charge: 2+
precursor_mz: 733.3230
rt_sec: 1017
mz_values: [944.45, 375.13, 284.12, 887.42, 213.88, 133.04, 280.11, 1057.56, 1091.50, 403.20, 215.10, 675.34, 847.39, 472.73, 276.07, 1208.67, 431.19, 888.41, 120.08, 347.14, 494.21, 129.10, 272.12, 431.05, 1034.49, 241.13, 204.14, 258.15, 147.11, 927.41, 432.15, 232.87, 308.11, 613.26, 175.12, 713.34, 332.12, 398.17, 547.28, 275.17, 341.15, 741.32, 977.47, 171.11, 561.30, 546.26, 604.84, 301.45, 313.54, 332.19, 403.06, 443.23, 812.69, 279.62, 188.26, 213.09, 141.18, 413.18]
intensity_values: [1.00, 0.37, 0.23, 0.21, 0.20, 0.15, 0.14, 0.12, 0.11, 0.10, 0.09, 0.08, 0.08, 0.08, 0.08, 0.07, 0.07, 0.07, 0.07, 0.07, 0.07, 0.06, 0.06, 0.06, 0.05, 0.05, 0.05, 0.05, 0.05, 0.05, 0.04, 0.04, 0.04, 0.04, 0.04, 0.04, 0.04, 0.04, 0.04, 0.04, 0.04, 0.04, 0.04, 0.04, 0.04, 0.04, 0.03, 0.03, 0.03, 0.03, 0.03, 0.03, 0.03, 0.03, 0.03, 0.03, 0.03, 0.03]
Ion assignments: 120.08 = imm. F | 129.10 = y1-H2O | 133.04 = imm. C(cam) | 147.11 = y1 | 215.10 = b2 | 275.17 = y2 | 276.07 = int DC[Carbamidomethyl] | 280.11 = int C[Carbamidomethyl]F-CO | 308.11 = int C[Carbamidomethyl]F | 347.14 = a3 | 375.13 = b3 | 472.73 = y9²⁺ | 546.26 = y10²⁺ | 561.30 = y5 | 675.34 = y7 | 847.39 = y8 | 927.41 = y9-NH3 | 944.45 = y9 | 1091.50 = y10
Putative IDs:
1) VDC[Carbamidomethyl]FPD[Carbamidomethyl]GGASQQK, likely, 65%
2) anything else, unlikely, 35%

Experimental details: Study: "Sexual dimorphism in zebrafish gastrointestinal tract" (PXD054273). The material is from Danio rerio. Proteins were cut into peptides with trypsin. These are HCD spectra acquired on Q Exactive HF.